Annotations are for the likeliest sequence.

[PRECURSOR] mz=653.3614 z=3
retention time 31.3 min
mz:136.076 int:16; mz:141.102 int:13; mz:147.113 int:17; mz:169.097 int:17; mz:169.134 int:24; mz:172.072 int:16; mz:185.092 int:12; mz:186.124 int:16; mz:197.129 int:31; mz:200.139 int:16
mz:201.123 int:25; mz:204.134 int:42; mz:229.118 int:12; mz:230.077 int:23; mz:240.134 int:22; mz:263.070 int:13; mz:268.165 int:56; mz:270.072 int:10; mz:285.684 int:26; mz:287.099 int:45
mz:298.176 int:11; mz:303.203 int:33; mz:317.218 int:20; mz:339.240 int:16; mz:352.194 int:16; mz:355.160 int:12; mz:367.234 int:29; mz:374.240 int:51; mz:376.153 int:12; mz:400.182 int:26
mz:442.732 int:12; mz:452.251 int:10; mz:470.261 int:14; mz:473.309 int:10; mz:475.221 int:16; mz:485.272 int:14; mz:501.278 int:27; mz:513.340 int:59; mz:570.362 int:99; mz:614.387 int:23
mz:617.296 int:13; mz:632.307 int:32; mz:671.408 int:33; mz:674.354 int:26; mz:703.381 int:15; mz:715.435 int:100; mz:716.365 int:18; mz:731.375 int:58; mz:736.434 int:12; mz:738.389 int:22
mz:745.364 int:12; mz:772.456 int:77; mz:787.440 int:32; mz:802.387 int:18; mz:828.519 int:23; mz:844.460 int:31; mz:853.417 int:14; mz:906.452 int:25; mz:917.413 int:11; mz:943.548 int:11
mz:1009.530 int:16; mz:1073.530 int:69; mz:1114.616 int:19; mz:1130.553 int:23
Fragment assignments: y1 = 147.113, b2-NH3 = 240.134, internal PVA = 268.165, internal GND = 287.099, internal TPV = 298.176, y3 = 317.218, internal PVAV = 367.234, internal LDM[+15.9949] = 376.153, internal LGND = 400.182, b8-NH3 2+ = 442.732, internal LDM[+15.9949]V = 475.221, b4 = 485.272, y5 = 513.340, y6 = 614.387, b5 = 632.307, a6 = 703.381, y7 = 715.435, b6 = 731.375, y8 = 828.519, b7 = 844.460, y9 = 943.548, y11 = 1114.616, b10 = 1130.553
Shortlist:
* AK[+57.0215]LDM[+15.9949]VLGNDITTPVAVK, 0.20
* [+57.0215]-AKLDM[+15.9949]VLGNDITTPVAVK, 0.20
* AKLD[+57.0215]M[+15.9949]VLGNDITTPVAVK, 0.15
* AKLDM[+15.9949]VLGNDITTPVAVK[+57.0215], 0.05
The fragments leave the site open.

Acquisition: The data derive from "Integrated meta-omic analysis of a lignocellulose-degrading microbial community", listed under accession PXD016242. Sample details: organism: SEM1b microbial consortium (Ruminiclostridium thermocellum, Coprothermobacter proteolyticus, Methanothermobacter thermautotrophicus and others); material: cells from culture; medium: spruce cellulose medium; time: 38 h. The digest was prepared with trypsin. The measurements used Q Exactive as the mass spectrometer and HCD for fragmentation.